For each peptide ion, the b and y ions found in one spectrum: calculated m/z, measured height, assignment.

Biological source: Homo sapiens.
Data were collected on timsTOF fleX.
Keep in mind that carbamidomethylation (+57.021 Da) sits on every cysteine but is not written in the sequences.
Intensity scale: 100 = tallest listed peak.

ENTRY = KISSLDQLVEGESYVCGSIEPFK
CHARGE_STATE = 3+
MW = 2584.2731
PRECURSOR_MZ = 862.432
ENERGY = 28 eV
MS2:
520.277 | 100 = y4+
824.925 | 73 = b15++
469.226 | 66 = y8++
443.256 | 61 = b8++
801.361 | 60 = y14++
557.311 | 57 = b10++
720.393 | 53 = y6+
693.859 | 51 = b13++
904.940 | 48 = b16++
600.292 | 46 = y10++
850.895 | 45 = y15++
1098.031 | 44 = b20++
529.334 | 41 = b5+
643.808 | 41 = y11++
907.438 | 38 = y16++
775.391 | 38 = b14++
736.840 | 33 = y13++
391.234 | 32 = y3+
937.445 | 31 = y8+
633.361 | 30 = y5+
777.414 | 29 = y7+
984.572 | 29 = b9+
933.451 | 28 = b17++
1033.509 | 27 = b19++
1199.577 | 24 = y10+
1113.615 | 19 = b10+
518.760 | 11 = y9++
1036.513 | 8 = y9+
885.504 | 7 = b8+

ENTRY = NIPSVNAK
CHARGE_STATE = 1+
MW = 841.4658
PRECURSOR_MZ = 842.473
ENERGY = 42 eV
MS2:
332.193 | 100 = y3+
511.287 | 75 = b5+
615.346 | 55 = y6+
431.261 | 46 = y4+
696.367 | 44 = b7+
625.330 | 33 = b6+

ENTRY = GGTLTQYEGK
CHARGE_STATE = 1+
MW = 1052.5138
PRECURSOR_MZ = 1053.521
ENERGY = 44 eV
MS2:
725.346 | 100 = y6+
558.288 | 43 = b6+
721.352 | 43 = b7+
838.430 | 18 = y7+
850.394 | 15 = b8+
624.299 | 7 = y5+

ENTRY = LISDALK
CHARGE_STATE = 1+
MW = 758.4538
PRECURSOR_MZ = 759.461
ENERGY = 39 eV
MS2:
314.207 | 100 = b3+
331.234 | 79 = y3+
429.234 | 73 = b4+
446.261 | 66 = y4+
646.377 | 57 = y6+
533.293 | 52 = y5+

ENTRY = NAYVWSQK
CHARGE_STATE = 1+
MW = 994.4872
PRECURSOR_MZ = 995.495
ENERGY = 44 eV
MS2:
634.298 | 100 = b5+
849.389 | 86 = b7+
362.203 | 67 = y3+
448.219 | 65 = b4+
647.351 | 45 = y5+
548.283 | 44 = y4+

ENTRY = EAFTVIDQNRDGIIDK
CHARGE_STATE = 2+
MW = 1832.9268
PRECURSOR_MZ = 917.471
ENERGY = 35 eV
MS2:
488.308 | 100 = y4+
1173.586 | 93 = y10+
1174.585 | 75 = b10+
1385.738 | 75 = y12+
348.155 | 63 = b3+
1058.559 | 49 = y9+

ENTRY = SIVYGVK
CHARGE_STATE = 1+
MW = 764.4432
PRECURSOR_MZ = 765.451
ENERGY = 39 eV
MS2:
303.203 | 100 = y3+
466.266 | 99 = y4+
520.277 | 90 = b5+
463.255 | 80 = b4+
619.345 | 75 = b6+
565.334 | 67 = y5+
300.192 | 41 = b3+

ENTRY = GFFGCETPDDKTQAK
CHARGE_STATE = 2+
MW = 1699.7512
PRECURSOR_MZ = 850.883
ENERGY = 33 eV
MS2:
902.458 | 100 = y8+
690.378 | 62 = y6+
799.308 | 58 = b7+
1132.548 | 47 = y10+
1003.505 | 42 = y9+
1483.616 | 37 = b13+
575.351 | 33 = y5+

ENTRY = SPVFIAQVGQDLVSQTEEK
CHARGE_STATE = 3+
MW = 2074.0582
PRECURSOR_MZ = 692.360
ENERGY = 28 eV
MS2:
506.246 | 100 = y4+
730.865 | 85 = y13++
544.313 | 79 = b5+
945.994 | 77 = y17++
431.229 | 70 = b4+
743.409 | 70 = b7+
933.489 | 53 = y8+
721.336 | 51 = y6+
1048.516 | 49 = y9+
634.304 | 45 = y5+
820.405 | 44 = y7+
842.477 | 36 = b8+
1142.584 | 36 = b11+

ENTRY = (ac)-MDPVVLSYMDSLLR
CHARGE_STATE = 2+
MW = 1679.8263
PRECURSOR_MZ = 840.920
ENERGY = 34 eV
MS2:
584.275 | 100 = b5+
288.203 | 72 = y2+
603.346 | 72 = y5+
784.391 | 64 = b7+
485.206 | 62 = b4+
386.138 | 56 = b3+
1295.703 | 52 = y11+
488.319 | 50 = y4+
734.387 | 48 = y6+
1196.634 | 43 = y10+
897.450 | 42 = y7+
1097.566 | 36 = y9+
984.482 | 29 = y8+
697.359 | 19 = b6+